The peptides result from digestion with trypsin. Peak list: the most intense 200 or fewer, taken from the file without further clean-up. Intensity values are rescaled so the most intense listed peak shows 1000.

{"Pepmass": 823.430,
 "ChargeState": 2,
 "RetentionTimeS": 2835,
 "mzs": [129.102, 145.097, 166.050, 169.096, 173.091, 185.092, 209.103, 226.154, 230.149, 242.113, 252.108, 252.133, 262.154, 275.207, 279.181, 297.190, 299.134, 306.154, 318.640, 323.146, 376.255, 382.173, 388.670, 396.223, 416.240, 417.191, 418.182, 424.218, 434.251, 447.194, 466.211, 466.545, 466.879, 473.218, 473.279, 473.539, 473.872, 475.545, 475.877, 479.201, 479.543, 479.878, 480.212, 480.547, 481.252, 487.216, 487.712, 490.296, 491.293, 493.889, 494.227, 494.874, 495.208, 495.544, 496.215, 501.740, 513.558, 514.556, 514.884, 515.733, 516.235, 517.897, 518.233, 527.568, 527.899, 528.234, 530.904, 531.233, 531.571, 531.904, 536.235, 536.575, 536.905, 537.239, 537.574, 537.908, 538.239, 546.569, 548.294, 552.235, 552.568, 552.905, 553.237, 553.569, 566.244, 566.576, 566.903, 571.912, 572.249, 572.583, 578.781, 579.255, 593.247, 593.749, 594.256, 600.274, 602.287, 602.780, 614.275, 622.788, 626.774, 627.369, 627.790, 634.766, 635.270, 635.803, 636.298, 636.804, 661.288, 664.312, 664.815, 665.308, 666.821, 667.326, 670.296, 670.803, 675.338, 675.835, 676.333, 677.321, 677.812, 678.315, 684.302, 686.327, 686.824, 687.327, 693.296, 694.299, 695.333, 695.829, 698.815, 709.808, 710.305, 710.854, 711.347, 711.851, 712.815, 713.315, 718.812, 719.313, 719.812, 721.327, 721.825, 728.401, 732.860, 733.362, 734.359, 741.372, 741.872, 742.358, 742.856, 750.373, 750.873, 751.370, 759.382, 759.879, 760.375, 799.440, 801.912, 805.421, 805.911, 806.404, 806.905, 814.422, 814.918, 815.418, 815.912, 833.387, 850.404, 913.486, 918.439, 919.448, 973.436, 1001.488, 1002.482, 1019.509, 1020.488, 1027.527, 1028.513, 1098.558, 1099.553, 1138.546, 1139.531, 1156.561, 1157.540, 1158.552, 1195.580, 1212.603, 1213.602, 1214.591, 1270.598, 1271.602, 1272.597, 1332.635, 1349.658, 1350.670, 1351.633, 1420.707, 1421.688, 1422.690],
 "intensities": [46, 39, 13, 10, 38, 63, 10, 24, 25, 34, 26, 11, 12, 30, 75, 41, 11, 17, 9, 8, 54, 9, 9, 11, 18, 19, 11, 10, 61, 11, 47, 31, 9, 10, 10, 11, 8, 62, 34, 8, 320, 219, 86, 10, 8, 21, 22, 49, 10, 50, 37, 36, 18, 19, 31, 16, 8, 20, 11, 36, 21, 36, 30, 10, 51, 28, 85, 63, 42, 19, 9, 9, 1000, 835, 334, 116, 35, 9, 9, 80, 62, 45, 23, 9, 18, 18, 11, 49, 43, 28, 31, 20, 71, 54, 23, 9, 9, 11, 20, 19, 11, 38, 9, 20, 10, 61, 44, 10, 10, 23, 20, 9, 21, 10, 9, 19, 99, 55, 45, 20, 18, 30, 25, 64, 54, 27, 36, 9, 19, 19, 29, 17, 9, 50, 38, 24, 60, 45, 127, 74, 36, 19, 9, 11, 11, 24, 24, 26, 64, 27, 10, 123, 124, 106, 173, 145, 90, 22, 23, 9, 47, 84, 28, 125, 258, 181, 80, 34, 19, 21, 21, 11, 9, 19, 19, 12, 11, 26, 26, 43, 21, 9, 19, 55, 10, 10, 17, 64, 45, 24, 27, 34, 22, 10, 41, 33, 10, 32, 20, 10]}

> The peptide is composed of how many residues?
Length: 15 residues.

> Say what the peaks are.
275.207 (y(2)+), 376.255 (y(3)+), 490.296 (y(4)+), 728.401 (y(6)+), 799.440 (y(7)+), 913.486 (y(8)+), 1027.527 (y(9)+), 1098.558 (y(10)+), 1212.603 (y(11)+), 1349.658 (y(12)+), 675.338 (y(12)++), 1420.707 (y(13)+), 710.854 (y(13)++), 759.382 (y(14)++), 226.154 (b(2)+), 297.190 (b(3)+), 434.251 (b(4)+), 548.294 (b(5)+), 733.362 (b(7)+), 424.218 (b(8)++), 918.439 (b(9)+), 1019.509 (b(10)+), 1156.561 (b(11)+), 578.781 (b(11)++), 1270.598 (b(12)+), 635.803 (b(12)++), 686.327 (b(13)++), 750.373 (b(14)++), 129.102 (y(1)-H2O+), 1195.580 (y(11)-NH3+), 1332.635 (y(12)-NH3+), 666.821 (y(12)-NH3++), 750.873 (y(14)-NH3++), 279.181 (b(3)-H2O+), 416.240 (b(4)-H2O+), 1001.488 (b(10)-H2O+), 1002.482 (b(10)-NH3+), 501.740 (b(10)-NH3++), 1138.546 (b(11)-H2O+), 1139.531 (b(11)-NH3+), 677.321 (b(13)-H2O++), 677.812 (b(13)-NH3++), 741.372 (b(14)-H2O++), 741.872 (b(14)-NH3++), 814.422 (precursor-H2O++), 814.918 (precursor-NH3++), 306.154 (int. PAH), 323.146 (int. AHN), 481.252 (int. HNTK), 667.326 (y(12)-NH3++ isotope), 675.835 (y(12)++ isotope), 676.333 (y(12)++ 2nd isotope), 678.315 (b(13)-NH3++ isotope), 686.824 (b(13)++ isotope), 687.327 (b(13)++ 2nd isotope), 751.370 (y(14)-NH3++ isotope), 759.879 (y(14)++ isotope), 760.375 (y(14)++ 2nd isotope), 815.418 (precursor-NH3++ isotope), 919.448 (b(9)+ isotope), 1099.553 (y(10)+ isotope), 1213.602 (y(11)+ isotope), 1271.602 (b(12)+ isotope), 1272.597 (b(12)+ 2nd isotope), 1350.670 (y(12)+ isotope)

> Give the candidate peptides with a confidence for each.
KPAHNANNATHNTKK (very strong)

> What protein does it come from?
Putative peptidyl-prolyl cis-trans isomerase HP_0175 (HP_0175, P56112, Helicobacter pylori), residues 22 to 36.